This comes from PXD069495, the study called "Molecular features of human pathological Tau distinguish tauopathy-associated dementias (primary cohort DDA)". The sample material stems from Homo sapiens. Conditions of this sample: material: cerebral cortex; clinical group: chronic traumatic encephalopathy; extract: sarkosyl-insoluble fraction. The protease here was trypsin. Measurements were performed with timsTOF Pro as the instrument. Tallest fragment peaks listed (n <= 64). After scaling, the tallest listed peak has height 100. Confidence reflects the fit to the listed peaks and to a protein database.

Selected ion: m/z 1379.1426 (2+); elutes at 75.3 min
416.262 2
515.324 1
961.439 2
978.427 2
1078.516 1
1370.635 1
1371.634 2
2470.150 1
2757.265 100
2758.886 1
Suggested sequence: WTC(+71.04)TQSSISPQYNIC(+71.04)EQMVQIR
How sure: 60%
Precursor neutral mass: 2756.271 Da
Ions assigned: {"416.262": "y(3)", "515.324": "y(4)", "978.427": "b(8)", "1370.635": "prec-NH3^2+", "2470.150": "y(20)", "2757.265": "prec"}